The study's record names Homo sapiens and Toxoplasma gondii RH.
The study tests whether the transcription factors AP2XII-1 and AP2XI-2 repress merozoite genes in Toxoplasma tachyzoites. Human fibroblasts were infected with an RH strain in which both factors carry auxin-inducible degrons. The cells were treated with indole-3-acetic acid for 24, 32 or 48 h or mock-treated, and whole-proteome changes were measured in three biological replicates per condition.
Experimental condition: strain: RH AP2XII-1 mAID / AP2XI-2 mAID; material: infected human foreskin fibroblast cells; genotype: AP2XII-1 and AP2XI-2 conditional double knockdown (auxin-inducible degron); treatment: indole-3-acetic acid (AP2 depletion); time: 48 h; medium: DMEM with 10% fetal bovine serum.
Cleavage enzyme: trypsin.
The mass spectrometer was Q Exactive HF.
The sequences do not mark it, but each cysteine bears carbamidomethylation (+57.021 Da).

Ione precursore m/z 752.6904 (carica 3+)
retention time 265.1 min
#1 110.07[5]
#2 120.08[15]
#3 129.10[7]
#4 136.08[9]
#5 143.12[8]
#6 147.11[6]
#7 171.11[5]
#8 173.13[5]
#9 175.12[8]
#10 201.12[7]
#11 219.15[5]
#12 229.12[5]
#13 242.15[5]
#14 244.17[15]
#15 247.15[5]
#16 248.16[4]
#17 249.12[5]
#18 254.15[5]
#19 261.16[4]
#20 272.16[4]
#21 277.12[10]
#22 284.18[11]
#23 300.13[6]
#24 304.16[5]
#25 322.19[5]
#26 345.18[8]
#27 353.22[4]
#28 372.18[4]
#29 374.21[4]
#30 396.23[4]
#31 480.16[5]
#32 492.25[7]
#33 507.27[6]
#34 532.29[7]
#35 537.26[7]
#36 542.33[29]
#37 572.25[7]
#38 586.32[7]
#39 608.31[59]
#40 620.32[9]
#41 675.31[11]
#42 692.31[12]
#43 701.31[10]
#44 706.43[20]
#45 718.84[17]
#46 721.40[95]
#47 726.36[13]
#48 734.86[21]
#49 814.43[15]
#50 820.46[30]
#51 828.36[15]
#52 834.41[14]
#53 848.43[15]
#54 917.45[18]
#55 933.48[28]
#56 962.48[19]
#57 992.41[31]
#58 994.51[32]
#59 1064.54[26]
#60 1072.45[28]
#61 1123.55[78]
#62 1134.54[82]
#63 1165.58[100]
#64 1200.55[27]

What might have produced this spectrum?
VFCGDLGNEVTDEVLTNAFR
Confidence: almost certain, 99%

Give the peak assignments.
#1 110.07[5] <none>
#2 120.08[15] <immonium F>
#3 129.10[7] <none>
#4 136.08[9] <none>
#5 143.12[8] <none>
#6 147.11[6] <none>
#7 171.11[5] <none>
#8 173.13[5] <none>
#9 175.12[8] <y1>
#10 201.12[7] <none>
#11 219.15[5] <a2>
#12 229.12[5] <none>
#13 242.15[5] <none>
#14 244.17[15] <none>
#15 247.15[5] <b2>
#16 248.16[4] <none>
#17 249.12[5] <none>
#18 254.15[5] <none>
#19 261.16[4] <none>
#20 272.16[4] <none>
#21 277.12[10] <none>
#22 284.18[11] <none>
#23 300.13[6] <none>
#24 304.16[5] <none>
#25 322.19[5] <y2>
#26 345.18[8] <none>
#27 353.22[4] <none>
#28 372.18[4] <none>
#29 374.21[4] <none>
#30 396.23[4] <none>
#31 480.16[5] <none>
#32 492.25[7] <none>
#33 507.27[6] <y4>
#34 532.29[7] <none>
#35 537.26[7] <none>
#36 542.33[29] <none>
#37 572.25[7] <none>
#38 586.32[7] <none>
#39 608.31[59] <y5>
#40 620.32[9] <none>
#41 675.31[11] <none>
#42 692.31[12] <b6>
#43 701.31[10] <none>
#44 706.43[20] <none>
#45 718.84[17] <none>
#46 721.40[95] <y6>
#47 726.36[13] <none>
#48 734.86[21] <none>
#49 814.43[15] <none>
#50 820.46[30] <y7>
#51 828.36[15] <none>
#52 834.41[14] <none>
#53 848.43[15] <none>
#54 917.45[18] <none>
#55 933.48[28] <none>
#56 962.48[19] <none>
#57 992.41[31] <b9>
#58 994.51[32] <none>
#59 1064.54[26] <y9>
#60 1072.45[28] <none>
#61 1123.55[78] <none>
#62 1134.54[82] <none>
#63 1165.58[100] <y10>
#64 1200.55[27] <none>

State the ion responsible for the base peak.
The peak at m/z 1165.58 is the ion y10, which here means the last 10 residues (TDEVLTNAFR), charge 1+.

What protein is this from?
RNA recognition motif-containing protein (BN1205_046310, B9PUF4, Toxoplasma gondii), residues 128 to 147.